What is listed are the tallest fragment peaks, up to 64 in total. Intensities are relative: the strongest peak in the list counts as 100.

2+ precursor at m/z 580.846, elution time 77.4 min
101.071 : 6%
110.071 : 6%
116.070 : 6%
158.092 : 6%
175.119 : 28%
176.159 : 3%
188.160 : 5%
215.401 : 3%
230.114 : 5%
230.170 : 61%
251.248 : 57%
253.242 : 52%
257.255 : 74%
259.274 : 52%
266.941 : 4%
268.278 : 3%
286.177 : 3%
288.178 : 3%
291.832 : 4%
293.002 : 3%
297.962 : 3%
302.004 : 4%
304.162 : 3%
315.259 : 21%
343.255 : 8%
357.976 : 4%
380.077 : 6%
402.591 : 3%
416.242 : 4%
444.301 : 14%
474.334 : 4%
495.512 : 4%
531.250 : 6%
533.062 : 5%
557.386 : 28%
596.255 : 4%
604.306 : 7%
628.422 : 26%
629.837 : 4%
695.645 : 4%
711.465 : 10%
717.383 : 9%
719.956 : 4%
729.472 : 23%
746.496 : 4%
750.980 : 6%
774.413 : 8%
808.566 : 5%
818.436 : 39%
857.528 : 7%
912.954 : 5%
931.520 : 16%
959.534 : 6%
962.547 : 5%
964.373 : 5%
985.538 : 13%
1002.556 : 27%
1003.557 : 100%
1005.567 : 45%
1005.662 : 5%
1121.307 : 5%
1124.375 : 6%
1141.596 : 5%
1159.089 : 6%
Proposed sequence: [TMT6plex]-ITIATQER, 0.99
Molecular formula: C47[13C]4H90N13[15N]O16
Calculated monoisotopic mass: 1159.6764 Da
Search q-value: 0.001
Protein: Rieske domain-containing protein (MGAL_10B086507, A0A8B6CDT6)
Protein positions: 545-552
Protein's organism: Mytilus galloprovincialis
Measured neutral mass: 1159.677 Da
Residues the ladder does not order: none
Peak assignments:
imm. Q	101.071
y1-NH3	158.092
y1	175.119
tag ion	230.170
TIA internal	286.177
y2	304.162
a1	315.259
b1	343.255
b2	444.301
b3	557.386
y5	604.306
b4	628.422
b5-H2O	711.465
y6	717.383
b5	729.472
y7	818.436
b6	857.528

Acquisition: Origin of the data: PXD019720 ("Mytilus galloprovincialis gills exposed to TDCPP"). Origin (species): Mytilus galloprovincialis. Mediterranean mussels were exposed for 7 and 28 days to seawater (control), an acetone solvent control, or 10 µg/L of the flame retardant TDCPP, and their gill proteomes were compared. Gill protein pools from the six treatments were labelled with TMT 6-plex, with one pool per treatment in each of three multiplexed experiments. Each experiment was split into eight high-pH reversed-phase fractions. The sample: run type: fraction series; material: gills; mixed conditions: control, solvent control (acetone) and TDCPP 10 µg/L at 7 and 28 days; extract: high pH reversed-phase peptide fraction; fraction: fraction 4. The proteins were cleaved with trypsin. MS used: LTQ Orbitrap Elite.